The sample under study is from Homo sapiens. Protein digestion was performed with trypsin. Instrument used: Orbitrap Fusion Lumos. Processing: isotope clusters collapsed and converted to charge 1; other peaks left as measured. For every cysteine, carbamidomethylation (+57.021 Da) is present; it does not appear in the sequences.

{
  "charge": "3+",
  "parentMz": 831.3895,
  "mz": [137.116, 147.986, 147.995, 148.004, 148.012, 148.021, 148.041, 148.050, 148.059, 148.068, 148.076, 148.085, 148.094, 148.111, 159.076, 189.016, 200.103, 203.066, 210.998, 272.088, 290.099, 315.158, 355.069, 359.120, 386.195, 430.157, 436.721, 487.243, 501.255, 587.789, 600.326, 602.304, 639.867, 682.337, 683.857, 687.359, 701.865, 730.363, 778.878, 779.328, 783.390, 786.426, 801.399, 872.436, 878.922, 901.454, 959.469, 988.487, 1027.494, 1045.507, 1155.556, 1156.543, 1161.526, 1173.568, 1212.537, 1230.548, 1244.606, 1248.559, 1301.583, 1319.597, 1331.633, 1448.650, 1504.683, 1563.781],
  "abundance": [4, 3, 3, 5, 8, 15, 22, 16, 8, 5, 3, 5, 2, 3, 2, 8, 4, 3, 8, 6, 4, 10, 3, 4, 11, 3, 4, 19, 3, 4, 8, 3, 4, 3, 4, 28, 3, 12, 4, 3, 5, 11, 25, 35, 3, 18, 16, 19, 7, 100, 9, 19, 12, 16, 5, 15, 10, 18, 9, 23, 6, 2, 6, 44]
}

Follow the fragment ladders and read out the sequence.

Neutral mass 2491.147 Da (precursor m/z 831.3895, 3+).

y ladder, read from the C-terminal end, beginning with water plus a proton (19.018):
y? 315.158: +296.140 = an open gap
y? 386.195: +71.037 = A
y? 487.243: +101.048 = T
y? 600.326: +113.083 = L/I
y? 687.359: +87.033 = S
y? 786.426: +99.067 = V
y? 901.454: +115.028 = D
y? 988.487: +87.033 = S
y? 1045.507: +57.020 = G
y? 1173.568: +128.061 = Q
y? 1244.606: +71.038 = A
y? 1331.633: +87.027 = S
Gap between the last y ion and the whole peptide (MH+): 1160.52 = an open gap

b series, reading in from the N-terminus, initial value a proton (1.007):
b? 501.255: +500.248 = an open gap
b? 602.304: +101.049 = T
b? 730.363: +128.059 = Q
b? 801.399: +71.036 = A
b? 872.436: +71.037 = A
b? 959.469: +87.033 = S
b? 1161.526: +202.057 = maybe D + S; order not shown
b? 1248.559: +87.033 = S
b? 1319.597: +71.038 = A
b? 1504.683: +185.086 = maybe A + N, or G + Q; order not shown

What the steps support is (500.248 Da)TQAAS(202.057 Da)SAQGSDVSLTA(296.140 Da); they leave the rest open. L = Leu or Ile.

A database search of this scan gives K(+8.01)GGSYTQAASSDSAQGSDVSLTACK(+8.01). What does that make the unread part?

Gap 500.248 -> K(+8.01)GGSY (500.247)
Gap 202.057 -> SD (202.059)
Gap 296.140 -> C(+57.02)K(+8.01) (296.140)
The peptide's calculated mass is 2491.147 Da.

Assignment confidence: secure
Annotation: 315.158 = y2 | 386.195 = y3 | 487.243 = y4 | 600.326 = y5 | 687.359 = y6 | 786.426 = y7 | 901.454 = y8 | 988.487 = y9 | 1045.507 = y10 | 1173.568 = y11 | 1244.606 = y12 | 1331.633 = y13 | 501.255 = b5 | 602.304 = b6 | 730.363 = b7 | 801.399 = b8 | 872.436 = b9 | 436.721 = b9(2+) | 959.469 = b10 | 1161.526 = b12 | 1248.559 = b13 | 1319.597 = b14 | 1504.683 = b16 | 137.116 = y1-H2O | 1027.494 = y10-H2O | 1155.556 = y11-H2O | 1156.543 = y11-NH3 | 783.390 = b8-H2O | 1230.548 = b13-H2O | 1301.583 = b14-H2O | 159.076 = AS internal | 200.103 = QA internal | 203.066 = SD internal | 272.088 = SSD-H2O internal | 290.099 = SSD internal